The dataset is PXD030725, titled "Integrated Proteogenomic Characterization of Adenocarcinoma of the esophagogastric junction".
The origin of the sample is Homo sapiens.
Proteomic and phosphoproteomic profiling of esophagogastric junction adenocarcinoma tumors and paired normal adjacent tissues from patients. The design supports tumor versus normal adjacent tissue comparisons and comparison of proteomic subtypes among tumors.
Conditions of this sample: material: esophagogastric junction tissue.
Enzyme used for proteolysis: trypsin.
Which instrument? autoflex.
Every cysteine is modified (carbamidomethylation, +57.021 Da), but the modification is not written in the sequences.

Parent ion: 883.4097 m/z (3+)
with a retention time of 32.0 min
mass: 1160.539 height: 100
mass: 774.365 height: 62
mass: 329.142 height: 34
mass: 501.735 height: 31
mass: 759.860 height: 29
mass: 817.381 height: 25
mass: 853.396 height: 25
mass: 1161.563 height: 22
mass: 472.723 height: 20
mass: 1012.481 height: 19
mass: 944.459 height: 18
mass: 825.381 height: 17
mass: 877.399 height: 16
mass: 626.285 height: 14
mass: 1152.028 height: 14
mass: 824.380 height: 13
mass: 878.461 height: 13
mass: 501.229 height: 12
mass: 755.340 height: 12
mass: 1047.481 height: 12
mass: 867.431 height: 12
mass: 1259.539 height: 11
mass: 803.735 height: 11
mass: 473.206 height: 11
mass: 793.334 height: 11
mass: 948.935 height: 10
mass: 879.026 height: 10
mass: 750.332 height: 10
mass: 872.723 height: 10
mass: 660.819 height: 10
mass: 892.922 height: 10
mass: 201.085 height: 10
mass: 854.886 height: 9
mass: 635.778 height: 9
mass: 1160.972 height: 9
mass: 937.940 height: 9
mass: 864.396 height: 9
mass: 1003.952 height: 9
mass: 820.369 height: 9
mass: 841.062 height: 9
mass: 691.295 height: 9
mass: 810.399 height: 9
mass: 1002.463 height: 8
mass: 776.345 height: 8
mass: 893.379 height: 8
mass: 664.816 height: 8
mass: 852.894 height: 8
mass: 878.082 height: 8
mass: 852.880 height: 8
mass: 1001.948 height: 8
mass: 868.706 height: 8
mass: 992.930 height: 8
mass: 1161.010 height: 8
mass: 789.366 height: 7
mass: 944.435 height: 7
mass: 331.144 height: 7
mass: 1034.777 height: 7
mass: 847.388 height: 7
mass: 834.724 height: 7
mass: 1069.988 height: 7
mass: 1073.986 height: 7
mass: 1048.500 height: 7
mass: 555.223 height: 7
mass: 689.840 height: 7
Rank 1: GAAEPEAQLSNHLAEEGPAEGSGEAAR, 0.90
Elemental formula: C108H170N34O44; Calculated mass: 2647.2110 Da; Error: -1.4 ppm; Explained intensity: 39%; Cleavages seen: 11 of 26; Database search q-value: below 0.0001; Protein's organism: Homo sapiens; Order not shown by the fragments: A2-E4, P5-E6, Q8-L9, S10-A14, E20-R27
Annotated peaks:
mass: 1160.539 height: 100 ann: y23 2+
mass: 774.365 height: 62 ann: ?
mass: 329.142 height: 34 ann: b4
mass: 501.735 height: 31 ann: ?
mass: 759.860 height: 29 ann: b15 2+
mass: 817.381 height: 25 ann: ?
mass: 853.396 height: 25 ann: ?
mass: 1161.563 height: 22 ann: ?
mass: 472.723 height: 20 ann: y10 2+
mass: 1012.481 height: 19 ann: ?
mass: 944.459 height: 18 ann: ?
mass: 825.381 height: 17 ann: ?
mass: 877.399 height: 16 ann: precursor-H2O 3+
mass: 626.285 height: 14 ann: b7
mass: 1152.028 height: 14 ann: y23-NH3 2+
mass: 824.380 height: 13 ann: b16 2+
mass: 878.461 height: 13 ann: ?
mass: 501.229 height: 12 ann: y11 2+
mass: 755.340 height: 12 ann: ?
mass: 1047.481 height: 12 ann: y21 2+
mass: 867.431 height: 12 ann: b9
mass: 1259.539 height: 11 ann: y13
mass: 803.735 height: 11 ann: ?
mass: 473.206 height: 11 ann: ?
mass: 793.334 height: 11 ann: ?
mass: 948.935 height: 10 ann: ?
mass: 879.026 height: 10 ann: ?
mass: 750.332 height: 10 ann: ?
mass: 872.723 height: 10 ann: ?
mass: 660.819 height: 10 ann: ?
mass: 892.922 height: 10 ann: b18-NH3 2+
mass: 201.085 height: 10 ann: ?
mass: 854.886 height: 9 ann: ?
mass: 635.778 height: 9 ann: ?
mass: 1160.972 height: 9 ann: ?
mass: 937.940 height: 9 ann: ?
mass: 864.396 height: 9 ann: y26 3+
mass: 1003.952 height: 9 ann: ?
mass: 820.369 height: 9 ann: ?
mass: 841.062 height: 9 ann: ?
mass: 691.295 height: 9 ann: ?
mass: 810.399 height: 9 ann: ?
mass: 1002.463 height: 8 ann: ?
mass: 776.345 height: 8 ann: y8
mass: 893.379 height: 8 ann: ?
mass: 664.816 height: 8 ann: ?
mass: 852.894 height: 8 ann: b17 2+
mass: 878.082 height: 8 ann: ?
mass: 852.880 height: 8 ann: ?
mass: 1001.948 height: 8 ann: ?
mass: 868.706 height: 8 ann: ?
mass: 992.930 height: 8 ann: b20-NH3 2+
mass: 1161.010 height: 8 ann: ?
mass: 789.366 height: 7 ann: ?
mass: 944.435 height: 7 ann: y10
mass: 331.144 height: 7 ann: ?
mass: 1034.777 height: 7 ann: ?
mass: 847.388 height: 7 ann: y9
mass: 834.724 height: 7 ann: ?
mass: 1069.988 height: 7 ann: ?
mass: 1073.986 height: 7 ann: ?
mass: 1048.500 height: 7 ann: ?
mass: 555.223 height: 7 ann: ?
mass: 689.840 height: 7 ann: ?